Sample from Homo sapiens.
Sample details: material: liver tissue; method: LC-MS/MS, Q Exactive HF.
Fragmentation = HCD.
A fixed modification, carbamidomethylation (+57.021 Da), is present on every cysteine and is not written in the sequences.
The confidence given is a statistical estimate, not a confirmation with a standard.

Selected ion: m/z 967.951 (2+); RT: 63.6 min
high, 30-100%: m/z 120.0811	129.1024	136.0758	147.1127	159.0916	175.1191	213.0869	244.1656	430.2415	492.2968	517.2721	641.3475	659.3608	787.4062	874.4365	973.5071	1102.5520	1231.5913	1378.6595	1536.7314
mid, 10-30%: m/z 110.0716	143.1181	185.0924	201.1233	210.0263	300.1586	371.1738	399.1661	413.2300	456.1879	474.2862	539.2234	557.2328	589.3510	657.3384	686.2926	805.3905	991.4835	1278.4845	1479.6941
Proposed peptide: PDWGTFEEVSGNVSPGTR (secure)
Modified residues: none | Calculated mass: 1933.8806 Da | Bonds covered: 12 of 17 | Protein match: Fibrinogen alpha chain (FGA, P02671) | Position in protein: 408-425 | Organism: Homo sapiens | Precursor neutral mass: 1933.887 Da | Order not fixed by the main ion series: P1-D2, G11-V13, P15-T17
Explained peaks: 175.1191 y1, 430.2415 y4, 517.2721 y5, 787.4062 y8, 874.4365 y9, 973.5071 y10, 1102.5520 y11, 1231.5913 y12, 1378.6595 y13, 1479.6941 y14, 1536.7314 y15, 213.0869 b2, 399.1661 b3, 456.1879 b4, 557.2328 b5, 539.2234 b5-H2O, 686.2926 b6-H2O, 185.0924 a2, 371.1738 a3, 120.0811 immonium F, 159.0916 immonium W